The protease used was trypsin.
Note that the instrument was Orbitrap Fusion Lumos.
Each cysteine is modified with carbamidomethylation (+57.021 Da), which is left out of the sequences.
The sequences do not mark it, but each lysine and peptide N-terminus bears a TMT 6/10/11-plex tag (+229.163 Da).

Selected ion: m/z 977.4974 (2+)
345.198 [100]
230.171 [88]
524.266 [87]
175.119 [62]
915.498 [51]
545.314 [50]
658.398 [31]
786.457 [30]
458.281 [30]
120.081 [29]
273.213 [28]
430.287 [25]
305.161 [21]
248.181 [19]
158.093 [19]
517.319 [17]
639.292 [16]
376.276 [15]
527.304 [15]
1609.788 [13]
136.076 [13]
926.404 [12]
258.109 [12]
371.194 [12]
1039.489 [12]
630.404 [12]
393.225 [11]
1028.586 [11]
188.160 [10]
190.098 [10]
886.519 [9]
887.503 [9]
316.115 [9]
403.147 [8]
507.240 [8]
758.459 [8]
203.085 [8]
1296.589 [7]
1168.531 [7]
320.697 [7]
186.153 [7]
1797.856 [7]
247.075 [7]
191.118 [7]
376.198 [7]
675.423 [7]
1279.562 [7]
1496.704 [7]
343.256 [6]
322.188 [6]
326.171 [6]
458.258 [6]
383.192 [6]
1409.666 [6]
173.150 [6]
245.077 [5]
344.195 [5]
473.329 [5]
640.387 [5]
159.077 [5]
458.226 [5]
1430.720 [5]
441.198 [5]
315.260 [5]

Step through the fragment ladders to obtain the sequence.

The precursor, m/z 977.4974 with charge state 2+, has neutral mass 1952.980 Da.

y ladder, starting at 19.018 for water plus a proton, read from the C-terminus:
y1 175.119: +156.101 = R
y2 322.188: +147.069 = F
y3 393.225: +71.037 = A
y4 524.266: +131.041 = M
y5 639.292: +115.026 = D
y ion 926.404: +287.112 = a gap that fits T + W (order open)
y ion 1039.489: +113.085 = L/I
y ion 1168.531: +129.042 = E
y ion 1296.589: +128.058 = Q
y ion 1409.666: +113.077 = L/I
y ion 1496.704: +87.038 = S
y ion 1609.788: +113.084 = L/I
Spacing between the final y ion and MH+: 344.20 = D with the terminal +229.16

b-ion ladder, read starting at the N-terminus, from a single proton (1.007):
b1 345.198: +344.191 = D with the terminal +229.16
b2 458.281: +113.083 = L/I
b3 545.314: +87.033 = S
b4 658.398: +113.084 = L/I
b5 786.457: +128.059 = Q
b6 915.498: +129.041 = E
b7 1028.586: +113.088 = L/I
b ion 1430.720: +402.134 = an unresolved gap

Combined: DLSLQEL[287.112 Da]DMAFR. These steps give only the mass of each gap. L = Leu or Ile.

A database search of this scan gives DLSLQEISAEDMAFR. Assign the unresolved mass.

SAE weighs 287.112, for the gap of 287.112.
The whole peptide comes to 1952.972 Da, against 1952.980 measured.

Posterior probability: 99%
What each peak is: 120.08 [Imm-F]; 158.09 [y1-NH3]; 159.08 [internal SA]; 175.12 [y1]; 203.09 [internal MA]; 230.17 [intact tag]; 245.08 [internal ED]; 247.08 [internal DM]; 258.11 [internal QE]; 305.16 [y2-NH3]; 316.12 [internal AED]; 322.19 [y2]; 345.20 [b1]; 371.19 [internal LQE]; 376.20 [y3-NH3]; 393.23 [y3]; 403.15 [internal SAED]; 430.29 [a2]; 458.23 [internal SLQE]; 458.28 [b2]; 507.24 [y4-NH3]; 517.32 [a3]; 524.27 [y4]; 527.30 [b3-H2O]; 545.31 [b3]; 630.40 [a4]; 639.29 [y5]; 640.39 [b4-H2O]; 658.40 [b4]; 758.46 [a5]; 786.46 [b5]; 887.50 [a6]; 915.50 [b6]; 926.40 [y8]; 1028.59 [b7]; 1039.49 [y9]; 1168.53 [y10]; 1279.56 [y11-NH3]; 1296.59 [y11]; 1409.67 [y12]; 1430.72 [b11]; 1496.70 [y13]; 1609.79 [y14]